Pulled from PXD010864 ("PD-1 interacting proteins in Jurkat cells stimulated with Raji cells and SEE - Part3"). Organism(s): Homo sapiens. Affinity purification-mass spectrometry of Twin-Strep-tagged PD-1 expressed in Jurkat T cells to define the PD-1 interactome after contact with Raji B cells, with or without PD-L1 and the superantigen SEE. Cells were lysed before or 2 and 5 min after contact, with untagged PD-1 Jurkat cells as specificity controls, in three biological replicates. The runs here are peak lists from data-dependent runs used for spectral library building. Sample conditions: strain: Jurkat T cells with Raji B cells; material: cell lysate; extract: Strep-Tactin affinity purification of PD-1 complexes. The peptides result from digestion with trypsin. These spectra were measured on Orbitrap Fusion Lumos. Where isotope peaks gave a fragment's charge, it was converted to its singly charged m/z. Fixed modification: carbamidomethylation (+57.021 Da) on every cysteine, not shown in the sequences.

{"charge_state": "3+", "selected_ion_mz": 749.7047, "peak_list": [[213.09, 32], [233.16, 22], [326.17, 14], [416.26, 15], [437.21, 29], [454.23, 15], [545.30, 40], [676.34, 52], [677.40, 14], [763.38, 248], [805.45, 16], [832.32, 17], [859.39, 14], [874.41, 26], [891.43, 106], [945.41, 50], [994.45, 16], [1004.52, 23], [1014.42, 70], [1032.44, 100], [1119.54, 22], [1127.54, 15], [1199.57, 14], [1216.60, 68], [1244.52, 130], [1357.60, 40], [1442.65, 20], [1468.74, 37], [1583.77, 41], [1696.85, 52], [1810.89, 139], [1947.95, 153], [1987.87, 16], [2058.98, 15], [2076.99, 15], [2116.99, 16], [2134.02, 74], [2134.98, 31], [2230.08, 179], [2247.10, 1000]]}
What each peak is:
  437.21 b4
  1583.77 y14
  1696.85 y15
  1810.89 y16
  1947.95 y17
  2058.98 y18-H2O
  2076.99 y18
  2116.99 y19-NH3
  2134.02 y19
  2247.10 p
Peptide call: LGEHNIEVLEGNEQFINAAK plus a sodium ion in place of a proton (+21.982 Da), site not determined
Conf.: tentative
Neutral mass: 2246.092 Da